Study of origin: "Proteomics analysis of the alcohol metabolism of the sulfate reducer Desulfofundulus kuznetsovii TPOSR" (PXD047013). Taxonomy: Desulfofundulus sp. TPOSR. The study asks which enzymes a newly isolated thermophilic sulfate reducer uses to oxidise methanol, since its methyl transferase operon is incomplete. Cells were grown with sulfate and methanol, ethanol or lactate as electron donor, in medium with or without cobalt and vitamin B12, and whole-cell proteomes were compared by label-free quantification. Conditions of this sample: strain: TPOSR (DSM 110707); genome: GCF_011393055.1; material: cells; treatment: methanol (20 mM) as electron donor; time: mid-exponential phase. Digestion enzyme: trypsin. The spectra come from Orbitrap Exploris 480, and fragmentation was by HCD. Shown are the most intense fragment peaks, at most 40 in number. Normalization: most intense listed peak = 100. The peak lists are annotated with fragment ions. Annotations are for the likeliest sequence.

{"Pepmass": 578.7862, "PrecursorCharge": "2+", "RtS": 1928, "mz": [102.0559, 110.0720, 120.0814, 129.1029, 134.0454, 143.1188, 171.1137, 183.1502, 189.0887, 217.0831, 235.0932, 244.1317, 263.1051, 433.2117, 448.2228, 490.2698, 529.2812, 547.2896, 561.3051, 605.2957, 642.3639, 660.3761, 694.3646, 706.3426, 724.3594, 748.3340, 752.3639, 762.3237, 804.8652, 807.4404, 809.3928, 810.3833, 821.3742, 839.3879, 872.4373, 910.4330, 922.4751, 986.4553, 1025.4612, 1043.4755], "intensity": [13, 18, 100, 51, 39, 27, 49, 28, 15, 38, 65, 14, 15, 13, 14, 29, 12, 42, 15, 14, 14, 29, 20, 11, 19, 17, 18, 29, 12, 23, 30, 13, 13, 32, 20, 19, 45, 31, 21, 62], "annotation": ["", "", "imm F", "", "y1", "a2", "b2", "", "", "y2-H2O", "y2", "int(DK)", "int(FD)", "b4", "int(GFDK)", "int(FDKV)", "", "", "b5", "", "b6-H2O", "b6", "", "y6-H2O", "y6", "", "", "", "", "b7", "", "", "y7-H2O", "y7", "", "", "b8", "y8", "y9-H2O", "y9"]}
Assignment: LGFDKVFDTD
Match confidence: secure
PTMs: none; Mass error: +11.3 ppm; Intensity explained: 66%; Bonds covered: 9 of 9; Source protein: NAD(P)-dependent iron-only hydrogenase catalytic subunit (SAMN02745219_01250, A0A1M6EME0); Location: 261-270; Order not shown by the fragments: none